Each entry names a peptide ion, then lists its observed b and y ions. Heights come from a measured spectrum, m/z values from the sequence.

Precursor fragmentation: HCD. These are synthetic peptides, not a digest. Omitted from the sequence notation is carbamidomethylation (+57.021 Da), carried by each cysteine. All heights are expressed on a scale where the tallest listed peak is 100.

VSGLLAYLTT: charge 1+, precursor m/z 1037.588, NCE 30
120.066  1 (y1)
187.108  8 (b2)
221.113  26 (y2)
244.129  24 (b3)
357.213  53 (b4)
470.297  47 (b5)
497.261  5 (y4)
541.334  100 (b6)
568.298  4 (y5)
704.398  88 (b7)
817.482  20 (b8)
918.529  3 (b9)

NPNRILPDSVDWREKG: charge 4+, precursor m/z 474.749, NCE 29
204.134  3 (y2)
212.103  2 (b2)
241.627  7 (b4²⁺)
298.169  5 (b5²⁺)
338.182  50 (y5²⁺)
354.711  5 (b6²⁺)
396.860  19 (y10³⁺)
445.230  2 (y7²⁺)
482.247  10 (b4)
488.746  16 (y8²⁺)
546.259  14 (y9²⁺)
562.297  5 (y14³⁺)
594.648  16 (y15³⁺)
594.786  100 (y10²⁺)
651.328  3 (y11²⁺)
675.357  17 (y5)
708.415  9 (b6)
790.384  17 (y6)
889.453  3 (y7)
976.485  9 (y8)
1091.512  7 (y9)

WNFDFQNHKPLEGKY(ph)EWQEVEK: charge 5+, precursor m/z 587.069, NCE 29
147.113  55 (y1)
276.155  36 (y2)
301.130  19 (b2)
316.666  7 (y5²⁺)
375.224  37 (y3)
504.266  62 (y4)
563.225  8 (b4)
572.262  27 (y13³⁺)
609.278  6 (b9²⁺)
614.961  9 (y14³⁺)
632.325  30 (y5)
659.789  8 (y9²⁺)
660.647  20 (y15³⁺)
688.300  42 (y10²⁺)
698.661  53 (y16³⁺)
705.310  7 (b16³⁺)
710.293  8 (b5)
741.347  15 (y17³⁺)
752.821  22 (y11²⁺)
767.337  10 (b17³⁺)
790.370  50 (y18³⁺)
809.363  17 (y12²⁺)
818.404  18 (y6)
828.713  100 (y19³⁺)
857.890  91 (y13²⁺)
877.735  12 (y20³⁺)
921.937  10 (y14²⁺)
947.447  10 (y7)
990.467  6 (y15²⁺)
1190.477  12 (y8)

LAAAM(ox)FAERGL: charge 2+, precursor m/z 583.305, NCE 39
132.102  4 (y1)
185.128  100 (b2)
189.123  2 (y2)
256.166  41 (b3)
327.203  6 (b4)
345.224  21 (y3)
420.208  5 (y7²⁺)
455.726  1 (y8²⁺)
474.267  22 (y4)
545.304  54 (y5)
692.373  96 (y6)
821.386  1 (b8)
839.408  18 (y7)
910.445  12 (y8)
981.482  11 (y9)
1052.519  5 (y10)